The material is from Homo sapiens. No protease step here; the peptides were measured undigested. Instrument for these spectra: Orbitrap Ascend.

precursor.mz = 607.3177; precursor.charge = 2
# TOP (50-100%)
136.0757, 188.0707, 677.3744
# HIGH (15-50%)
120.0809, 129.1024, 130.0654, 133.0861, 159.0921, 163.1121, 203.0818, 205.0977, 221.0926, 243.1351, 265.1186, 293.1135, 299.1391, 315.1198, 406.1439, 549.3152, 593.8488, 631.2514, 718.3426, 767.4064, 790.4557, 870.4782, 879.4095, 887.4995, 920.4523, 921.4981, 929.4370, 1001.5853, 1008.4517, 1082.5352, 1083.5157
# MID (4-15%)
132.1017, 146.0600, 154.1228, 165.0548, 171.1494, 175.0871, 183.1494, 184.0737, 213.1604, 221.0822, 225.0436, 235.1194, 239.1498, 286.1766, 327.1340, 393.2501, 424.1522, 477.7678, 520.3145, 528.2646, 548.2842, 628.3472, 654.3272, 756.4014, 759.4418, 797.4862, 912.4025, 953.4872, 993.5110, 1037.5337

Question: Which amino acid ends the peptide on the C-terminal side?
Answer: Leucine or isoleucine, L/I.

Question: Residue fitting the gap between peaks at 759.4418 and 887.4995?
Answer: Taking the difference yields 128.0577, in agreement with glutamine (Q), residue mass 128.0586.

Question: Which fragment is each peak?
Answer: 136.0757 (Imm-Y), 299.1391 (a2), 159.0921 (Imm-W), 243.1351 (y2-H2O), 767.4064 (b6), 887.4995 (y7), 1082.5352 (b8), 870.4782 (y7-NH3), 759.4418 (y6), 953.4872 (b7), 327.1340 (b2), 654.3272 (b5), 132.1017 (y1)

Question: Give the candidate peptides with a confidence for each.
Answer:
  YYQKAIWEL | 99%
Likely interfering peptide: EYMIQFNRL [z=2] - 293.1135 (b2), 424.1522 (b3), 549.3152 (y4), 677.3744 (y5), 790.4557 (y6), 921.4981 (y7)